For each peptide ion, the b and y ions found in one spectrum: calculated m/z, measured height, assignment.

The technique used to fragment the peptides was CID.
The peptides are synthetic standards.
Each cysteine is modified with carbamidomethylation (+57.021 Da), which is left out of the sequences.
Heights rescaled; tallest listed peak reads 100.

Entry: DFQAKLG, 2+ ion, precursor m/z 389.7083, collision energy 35
189.123  13 <y2>
258.661  8 <y5^2>
263.103  48 <b2>
295.650  3 <b5^2>
317.218  10 <y3>
332.195  7 <y6^2>
352.192  16 <b6^2>
462.198  13 <b4>
516.314  100 <y5>
590.293  13 <b5>
703.377  9 <b6>

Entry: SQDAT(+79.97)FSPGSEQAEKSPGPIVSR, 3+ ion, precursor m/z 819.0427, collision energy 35
314.692  2 <y6^2>
331.125  4 <b3>
361.219  1 <y3>
363.219  2 <y7^2>
402.162  6 <b4>
406.735  1 <y8^2>
470.782  4 <y9^2>
535.304  4 <y10^2>
570.822  4 <y11^2>
571.356  6 <y5>
583.176  3 <b5>
628.378  8 <y6>
634.852  8 <y12^2>
699.373  8 <y13^2>
725.430  36 <y7>
730.244  6 <b6>
742.889  6 <y14^2>
812.462  7 <y8>
863.442  100 <y17^2>
865.849  3 <b16^2>
914.329  9 <b8>
936.976  17 <y18^2>
940.557  7 <y9>
942.886  1 <b18^2>
1027.483  15 <y19^2>
1047.954  1 <b20^2>
1058.383  5 <b10>
1063.002  6 <y20^2>
1069.600  5 <y10>
1097.489  1 <b21^2>
1120.515  14 <y21^2>
1140.637  6 <y11>
1184.544  1 <y22^2>
1268.696  2 <y12>

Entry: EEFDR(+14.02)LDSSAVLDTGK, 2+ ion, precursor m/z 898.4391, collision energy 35
259.092  1 <b2>
305.182  53 <y3>
420.209  28 <y4>
439.235  1 <y9^2>
496.748  3 <y10^2>
521.188  3 <b4>
533.293  45 <y5>
553.290  1 <y11^2>
582.762  4 <b10^2>
632.361  20 <y6>
638.349  100 <y12^2>
688.838  2 <b12^2>
691.305  5 <b5>
695.862  2 <y13^2>
703.398  12 <y7>
746.352  5 <b13^2>
769.396  36 <y14^2>
790.430  9 <y8>
796.876  8 <b14^2>
804.389  7 <b6>
825.386  7 <b15^2>
833.918  36 <y15^2>
877.463  85 <y9>
919.416  71 <b7>
992.490  11 <y10>
1006.448  5 <b8>
1093.480  9 <b9>
1105.573  10 <y11>
1164.517  26 <b10>
1263.585  64 <b11>
1275.690  4 <y12>
1376.669  48 <b12>
1491.696  94 <b13>
1592.744  14 <b14>
1649.765  11 <b15>

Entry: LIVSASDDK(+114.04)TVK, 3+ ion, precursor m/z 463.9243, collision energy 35
227.175  9 <b2>
489.249  3 <y8^2>
532.765  9 <y9^2>
582.299  100 <y10^2>
638.841  8 <y11^2>

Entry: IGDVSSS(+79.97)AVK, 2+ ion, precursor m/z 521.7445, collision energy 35
171.113  9 <b2>
246.181  4 <y2>
286.140  42 <b3>
317.218  5 <y3>
329.644  1 <y6^2>
379.178  2 <y7^2>
385.208  30 <b4>
436.692  4 <y8^2>
465.202  2 <y9^2>
472.240  91 <b5>
484.217  10 <y4>
559.272  2 <b6>
571.249  16 <y5>
658.281  100 <y6>
726.271  1 <b7>
757.349  22 <y7>
797.308  2 <b8>
872.376  33 <y8>
896.376  12 <b9>
929.398  35 <y9>